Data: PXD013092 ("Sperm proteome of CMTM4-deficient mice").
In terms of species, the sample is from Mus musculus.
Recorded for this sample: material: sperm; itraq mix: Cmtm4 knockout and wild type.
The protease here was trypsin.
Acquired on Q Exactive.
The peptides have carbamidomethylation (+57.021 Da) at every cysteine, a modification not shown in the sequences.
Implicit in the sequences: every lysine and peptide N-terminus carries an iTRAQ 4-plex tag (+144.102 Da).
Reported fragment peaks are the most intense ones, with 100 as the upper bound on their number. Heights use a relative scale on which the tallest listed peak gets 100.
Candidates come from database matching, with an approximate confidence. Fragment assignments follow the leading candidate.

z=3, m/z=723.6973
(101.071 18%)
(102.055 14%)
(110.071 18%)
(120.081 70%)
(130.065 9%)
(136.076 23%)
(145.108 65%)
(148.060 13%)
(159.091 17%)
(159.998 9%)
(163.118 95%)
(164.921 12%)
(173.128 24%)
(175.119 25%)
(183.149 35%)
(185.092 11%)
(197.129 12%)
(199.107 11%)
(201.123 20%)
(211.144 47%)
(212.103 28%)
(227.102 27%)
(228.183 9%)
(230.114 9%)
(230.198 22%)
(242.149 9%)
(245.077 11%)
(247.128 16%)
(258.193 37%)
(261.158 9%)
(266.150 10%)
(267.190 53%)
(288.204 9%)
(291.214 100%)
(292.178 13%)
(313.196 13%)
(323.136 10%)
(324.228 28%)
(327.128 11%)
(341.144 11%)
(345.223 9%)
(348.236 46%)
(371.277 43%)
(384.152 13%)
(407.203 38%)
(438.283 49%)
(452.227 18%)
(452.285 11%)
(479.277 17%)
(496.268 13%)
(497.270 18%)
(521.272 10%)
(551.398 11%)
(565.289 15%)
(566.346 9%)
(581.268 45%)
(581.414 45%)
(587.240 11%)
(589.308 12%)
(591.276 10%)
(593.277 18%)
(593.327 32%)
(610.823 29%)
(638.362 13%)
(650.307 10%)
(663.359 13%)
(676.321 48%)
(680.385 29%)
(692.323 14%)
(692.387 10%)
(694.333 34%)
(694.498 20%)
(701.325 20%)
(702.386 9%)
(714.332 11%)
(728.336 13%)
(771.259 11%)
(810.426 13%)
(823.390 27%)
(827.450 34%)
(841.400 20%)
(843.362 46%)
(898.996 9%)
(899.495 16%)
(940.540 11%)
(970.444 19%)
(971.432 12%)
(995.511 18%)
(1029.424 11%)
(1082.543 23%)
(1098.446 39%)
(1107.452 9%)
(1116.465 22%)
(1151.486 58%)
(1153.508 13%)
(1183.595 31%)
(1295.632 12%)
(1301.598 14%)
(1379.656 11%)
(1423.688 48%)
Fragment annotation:
y1+	291.214
y2+	438.283
y3+	566.346
y4+	680.385
y5+	827.450
y6+	940.540
b3+	452.227
b4+	581.268
b5+	728.336
b6+	843.362
b8+	1029.424
b9+	1116.465
y4-NH3+	663.359
y5-NH3+	810.426
b9-H2O+	1098.446
Imm-Q	101.071
Imm-E	102.055
Imm-F	120.081
Imm-Y	136.076
intact tag	145.108
Proposed peptides:
1. SGYEFDEGSIIFNQFK (confident)
PTMs: only the fixed ones; Error: +1.4 ppm; Share of listed intensity explained: 28%; Cleavages seen: 12 of 15; Organism: Mus musculus; Observed mass: 2168.070 Da; Specificity: one end was not made by the enzyme